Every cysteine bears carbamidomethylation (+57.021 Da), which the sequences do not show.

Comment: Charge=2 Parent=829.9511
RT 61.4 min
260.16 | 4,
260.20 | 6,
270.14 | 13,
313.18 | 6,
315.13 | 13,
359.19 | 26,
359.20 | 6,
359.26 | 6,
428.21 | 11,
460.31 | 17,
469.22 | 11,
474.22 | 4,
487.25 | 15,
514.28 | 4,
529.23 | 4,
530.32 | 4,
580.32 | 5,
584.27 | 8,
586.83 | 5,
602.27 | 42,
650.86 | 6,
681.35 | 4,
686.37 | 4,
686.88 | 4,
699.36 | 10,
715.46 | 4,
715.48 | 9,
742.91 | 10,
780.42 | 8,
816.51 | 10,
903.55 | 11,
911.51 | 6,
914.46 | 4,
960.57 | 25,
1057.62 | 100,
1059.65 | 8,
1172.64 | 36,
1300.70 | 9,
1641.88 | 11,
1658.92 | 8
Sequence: SSLAQDPGSTAALTVLK
Confidence in the match: firm, 99%
PTMs: none; Molecular formula: C71H123N19O26; Theoretical neutral mass: 1657.8887 Da; Precursor mass error: -0.6 ppm; Explained intensity: 77%; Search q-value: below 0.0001; Protein: MIT domain-containing protein 1 (MITD1, E1BGA2)
Labelled peaks: 1057.62 [y11], 602.27 [b6], 1172.64 [y12], 359.19 [b4], 960.57 [y10], 460.31 [y4], 487.25 [b5], 270.14 [b3-H2O], 315.13 [int AQD], 903.55 [y9], 428.21 [int LAQD], 816.51 [y8], 742.91 [y15++], 1300.70 [y13], 584.27 [b6-H2O], 359.26 [y3], 313.18 [int LAQ], 650.86 [y13++], 260.20 [y2], 586.83 [y12++], 686.37 [y14++], 260.16 [a3]

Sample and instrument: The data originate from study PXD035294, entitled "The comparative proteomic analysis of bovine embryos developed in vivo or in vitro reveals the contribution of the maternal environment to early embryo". Origin (species): Bos taurus. The study compares the proteome of bovine embryos developed in vivo (recovered from superovulated, inseminated donors) with embryos produced in vitro, to assess the maternal contribution to early development. Pools of 4 grade-1 embryos at five stages (4-6 cell, 8-12 cell, morula, compact morula, blastocyst) were analysed by label-free quantitative nanoLC-MS/MS, with 3-4 pools per origin and stage. Sample details: material: pool of 4 embryos; time: 8-12 cell stage. Digestion was done with trypsin. Measured on timsTOF.